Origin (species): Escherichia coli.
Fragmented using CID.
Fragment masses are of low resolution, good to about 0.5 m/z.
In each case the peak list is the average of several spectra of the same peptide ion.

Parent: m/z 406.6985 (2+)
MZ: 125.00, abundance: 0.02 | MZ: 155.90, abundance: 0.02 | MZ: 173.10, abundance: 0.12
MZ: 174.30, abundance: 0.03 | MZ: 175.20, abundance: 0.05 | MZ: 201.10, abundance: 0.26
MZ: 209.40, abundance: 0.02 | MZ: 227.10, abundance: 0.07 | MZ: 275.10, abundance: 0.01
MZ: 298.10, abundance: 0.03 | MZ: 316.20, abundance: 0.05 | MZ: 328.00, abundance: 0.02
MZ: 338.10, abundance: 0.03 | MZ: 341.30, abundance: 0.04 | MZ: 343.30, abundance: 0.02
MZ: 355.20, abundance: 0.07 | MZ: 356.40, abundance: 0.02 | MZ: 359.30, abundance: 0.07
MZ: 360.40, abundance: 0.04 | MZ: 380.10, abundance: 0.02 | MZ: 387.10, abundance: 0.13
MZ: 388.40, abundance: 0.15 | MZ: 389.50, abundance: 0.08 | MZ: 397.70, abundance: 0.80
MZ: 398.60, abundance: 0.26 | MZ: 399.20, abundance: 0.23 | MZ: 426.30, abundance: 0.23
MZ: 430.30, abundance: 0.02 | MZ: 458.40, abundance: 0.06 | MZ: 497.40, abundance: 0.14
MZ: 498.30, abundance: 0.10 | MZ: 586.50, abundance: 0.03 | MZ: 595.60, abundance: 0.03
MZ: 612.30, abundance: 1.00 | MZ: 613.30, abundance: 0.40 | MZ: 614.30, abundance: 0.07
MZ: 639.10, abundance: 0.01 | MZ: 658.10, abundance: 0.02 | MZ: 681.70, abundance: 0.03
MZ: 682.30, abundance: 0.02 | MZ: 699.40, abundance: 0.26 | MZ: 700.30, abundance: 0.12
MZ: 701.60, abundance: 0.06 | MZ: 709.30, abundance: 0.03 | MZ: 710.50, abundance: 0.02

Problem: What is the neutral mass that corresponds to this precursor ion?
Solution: 811.382 Da = 2 × (m/z − 1.00728).

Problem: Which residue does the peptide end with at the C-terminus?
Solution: It is histidine (H).

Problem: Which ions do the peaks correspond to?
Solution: {"173.10": "a2", "201.10": "b2", "227.10": "y2", "298.10": "b3-18", "316.20": "b3", "338.10": "y3-17", "355.20": "y3", "356.40": "y3+i", "387.10": "b4", "397.70": "precursor-18^2", "426.30": "y4", "430.30": "a5", "458.40": "b5", "497.40": "y5", "586.50": "b6", "612.30": "y6", "613.30": "y6+i", "682.30": "y7-17", "699.40": "y7", "700.30": "y7+i"}

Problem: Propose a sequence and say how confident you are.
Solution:
* ISDAAQAH (0.99)